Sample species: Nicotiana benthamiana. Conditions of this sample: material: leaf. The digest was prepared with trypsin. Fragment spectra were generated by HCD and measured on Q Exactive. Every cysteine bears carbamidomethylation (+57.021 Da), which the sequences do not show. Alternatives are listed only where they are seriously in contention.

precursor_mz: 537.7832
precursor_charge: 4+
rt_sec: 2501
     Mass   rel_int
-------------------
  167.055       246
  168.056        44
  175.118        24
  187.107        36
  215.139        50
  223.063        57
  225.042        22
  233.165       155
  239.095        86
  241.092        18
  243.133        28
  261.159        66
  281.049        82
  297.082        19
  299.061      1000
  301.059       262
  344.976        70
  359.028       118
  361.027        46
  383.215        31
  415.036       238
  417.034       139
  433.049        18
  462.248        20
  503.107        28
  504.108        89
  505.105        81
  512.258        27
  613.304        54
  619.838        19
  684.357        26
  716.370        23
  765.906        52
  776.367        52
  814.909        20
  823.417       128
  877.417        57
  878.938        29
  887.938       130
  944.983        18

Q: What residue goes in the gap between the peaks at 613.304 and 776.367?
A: The step is 163.063; tyrosine (Y) has residue mass 163.063 and matches it.

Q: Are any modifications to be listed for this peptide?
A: Yes, it bears deamidation on N5.

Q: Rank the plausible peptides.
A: IFLEN(deam)VIRDAVTYTEHAR
Certainty: 98%

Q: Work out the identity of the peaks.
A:
y1: 175.118
y3: 383.215
y4: 512.258
y5: 613.304
y6: 776.367
y7: 877.417
y12^2: 716.370
y13^2: 765.906
y14^2: 823.417
y15^2: 887.938
b2: 261.159
y14-NH3^2: 814.909
y15-H2O^2: 878.938
a2: 233.165

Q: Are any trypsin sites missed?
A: 1 missed: after R8.

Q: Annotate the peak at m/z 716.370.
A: Identity of m/z 716.370: y12^2 - the last 12 residues (IRDAVTYTEHAR), charge 2+.